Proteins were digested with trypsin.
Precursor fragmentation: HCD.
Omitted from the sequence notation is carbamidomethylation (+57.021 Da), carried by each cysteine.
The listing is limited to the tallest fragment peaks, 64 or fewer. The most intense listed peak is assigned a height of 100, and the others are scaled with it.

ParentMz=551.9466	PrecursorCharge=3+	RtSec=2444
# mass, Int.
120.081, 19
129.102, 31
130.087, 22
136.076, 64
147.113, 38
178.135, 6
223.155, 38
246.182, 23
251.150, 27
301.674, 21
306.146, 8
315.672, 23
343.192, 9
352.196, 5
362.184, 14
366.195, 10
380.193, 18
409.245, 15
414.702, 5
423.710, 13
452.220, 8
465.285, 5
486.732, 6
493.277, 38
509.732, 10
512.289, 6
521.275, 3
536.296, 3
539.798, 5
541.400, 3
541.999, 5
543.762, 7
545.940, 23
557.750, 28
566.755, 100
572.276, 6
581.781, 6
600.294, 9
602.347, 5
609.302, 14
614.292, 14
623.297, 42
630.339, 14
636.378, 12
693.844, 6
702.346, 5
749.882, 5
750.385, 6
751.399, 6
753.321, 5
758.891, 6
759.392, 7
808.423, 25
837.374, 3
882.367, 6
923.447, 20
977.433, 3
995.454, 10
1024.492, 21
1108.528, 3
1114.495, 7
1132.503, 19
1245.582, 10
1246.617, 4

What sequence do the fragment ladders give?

The precursor at m/z 551.9466, charge 3+, has a neutral mass of 1652.818 Da.

For the y series, read from the C-terminus and start from water plus a proton (19.018):
y1 147.113: +128.095 = K
y2 246.182: +99.069 = V
y3 409.245: +163.063 = Y
y5 636.378: +227.133 = a gap consistent with A + R, or L/I + N, or Q + V
y6 751.399: +115.021 = possibly D
y7 808.423: +57.024 = G
y8 923.447: +115.024 = D
y9 1024.492: +101.045 = T
The last y ion falls 629.33 short of MH+, which corresponds to unidentified residues

b ladder (N-terminus first), start = proton (1.007):
b2 251.150: +250.143 = a gap consistent with H + L/I
b3 380.193: +129.043 = E
b4 493.277: +113.084 = L/I
b5 630.339: +137.062 = H
b? 1132.503: +502.164 = unidentified residues
b? 1245.582: +113.079 = L/I
What is left from the last b ion to MH+ less water: 390.23 = unidentified residues

From b 1132.503, y 636.378 and the neutral mass: 114.05 = N

Partial sequence: [250.143]ELHTDG[115.021]NLYVK. L is written for L/I.

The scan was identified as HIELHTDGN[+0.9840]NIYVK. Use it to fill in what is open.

Gap 250.143 -> HI (250.143)
Gap 115.021 -> N[+0.9840] (115.027)
Whole peptide: calculated 1652.816 Da, measured 1652.818.

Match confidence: high
Identified fragments:
147.113  y(1)
246.182  y(2)
409.245  y(3)
636.378  y(5)
751.399  y(6)
808.423  y(7)
923.447  y(8)
1024.492  y(9)
702.346  y(12) 2+
758.891  y(13) 2+
251.150  b(2)
380.193  b(3)
493.277  b(4)
630.339  b(5)
315.672  b(5) 2+
366.195  b(6) 2+
423.710  b(7) 2+
452.220  b(8) 2+
509.732  b(9) 2+
1132.503  b(10)
566.755  b(10) 2+
1245.582  b(11)
623.297  b(11) 2+
129.102  y(1)-H2O
130.087  y(1)-NH3
572.276  y(10)-H2O 2+
749.882  y(13)-H2O 2+
362.184  b(3)-H2O
414.702  b(7)-H2O 2+
1114.495  b(10)-H2O
557.750  b(10)-H2O 2+
614.292  b(11)-H2O 2+
223.155  a(2)
352.196  a(3)
465.285  a(4)
545.940  prec-H2O 3+
136.076  imm(Y)
750.385  y(13)-H2O 2+ M+1
759.392  y(13) 2+ M+1